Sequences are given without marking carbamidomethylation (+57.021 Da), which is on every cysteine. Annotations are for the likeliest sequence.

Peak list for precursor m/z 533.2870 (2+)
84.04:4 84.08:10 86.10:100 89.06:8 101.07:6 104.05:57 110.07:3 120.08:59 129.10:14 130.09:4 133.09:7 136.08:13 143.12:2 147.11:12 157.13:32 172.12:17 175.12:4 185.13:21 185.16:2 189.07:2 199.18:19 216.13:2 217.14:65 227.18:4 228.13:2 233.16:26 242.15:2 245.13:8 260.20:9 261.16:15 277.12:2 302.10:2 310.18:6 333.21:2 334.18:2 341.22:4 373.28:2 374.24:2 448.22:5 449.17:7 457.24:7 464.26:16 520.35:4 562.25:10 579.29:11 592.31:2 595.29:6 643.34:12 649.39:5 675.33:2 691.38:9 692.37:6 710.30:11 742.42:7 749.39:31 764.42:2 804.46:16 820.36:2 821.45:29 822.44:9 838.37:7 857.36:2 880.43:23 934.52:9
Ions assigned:
  84.04 E-H2O immonium
  84.08 K-NH3 immonium
  86.10 L/I immonium
  104.05 M immonium
  120.08 F immonium
  129.10 y1-H2O
  130.09 y1-NH3
  147.11 y1
  199.18 int. IL-CO
  217.14 a2
  227.18 int. IL
  233.16 int. FI-CO
  245.13 b2
  260.20 y2
  261.16 int. FI
  277.12 int. EF
  302.10 int. GDE
  373.28 y3
  374.24 int. FIL
  449.17 int. GDEF
  520.35 y4
  649.39 y5
  764.42 y6
  934.52 y8
ID: MLGDEFILK
Probability: 99%
PTMs: none
Theoretical neutral mass: 1064.5576 Da
Precursor error: +1.7 ppm
Matched intensity: 55%
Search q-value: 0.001
Observed mass: 1064.559 Da
Order taken from the database: none

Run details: Recorded for this sample: material: salivary glands (mature females); extract: soluble protein, trypsin digest. Digested with trypsin. These spectra were measured on Q Exactive Plus.